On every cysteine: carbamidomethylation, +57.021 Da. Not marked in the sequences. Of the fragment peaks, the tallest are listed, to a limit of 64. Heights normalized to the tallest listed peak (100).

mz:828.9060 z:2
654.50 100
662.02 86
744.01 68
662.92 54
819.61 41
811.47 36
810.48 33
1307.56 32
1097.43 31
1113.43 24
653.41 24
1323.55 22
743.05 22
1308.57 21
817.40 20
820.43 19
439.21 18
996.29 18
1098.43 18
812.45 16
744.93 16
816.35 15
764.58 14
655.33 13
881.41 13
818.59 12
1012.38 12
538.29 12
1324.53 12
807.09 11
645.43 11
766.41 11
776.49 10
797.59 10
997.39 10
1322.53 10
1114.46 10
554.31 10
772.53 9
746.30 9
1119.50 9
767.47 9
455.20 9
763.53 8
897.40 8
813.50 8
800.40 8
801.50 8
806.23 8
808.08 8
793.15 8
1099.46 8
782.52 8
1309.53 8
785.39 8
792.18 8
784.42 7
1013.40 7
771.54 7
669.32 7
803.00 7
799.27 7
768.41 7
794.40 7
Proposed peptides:
#1 LGYP(+15.99)ITDDLDVYTR (moderate)
Measured neutral mass: 1655.797 Da
Fragment matches:
| m/z | ion |
|---|---|
| 439.21 | y3 |
| 538.29 | y4 |
| 653.41 | y5 or y11-H2O^2 |
| 744.01 | y12^2 |
| 766.41 | y6 |
| 772.53 | y13^2 |
| 819.61 | parent-H2O^2 |
| 881.41 | y7 |
| 996.29 | y8 |
| 997.39 | y8 13C |
| 1097.43 | y9 |
| 1098.43 | y9 13C |
| 1119.50 | b10 |
| 1323.55 | y11 |
| 1324.53 | y11 13C |

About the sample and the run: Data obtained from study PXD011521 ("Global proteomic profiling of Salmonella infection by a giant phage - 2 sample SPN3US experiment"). The enzyme used for digestion was trypsin. Instrument of acquisition: LTQ Orbitrap Velos. Low-resolution MS/MS; allow 0.5 m/z on fragment masses.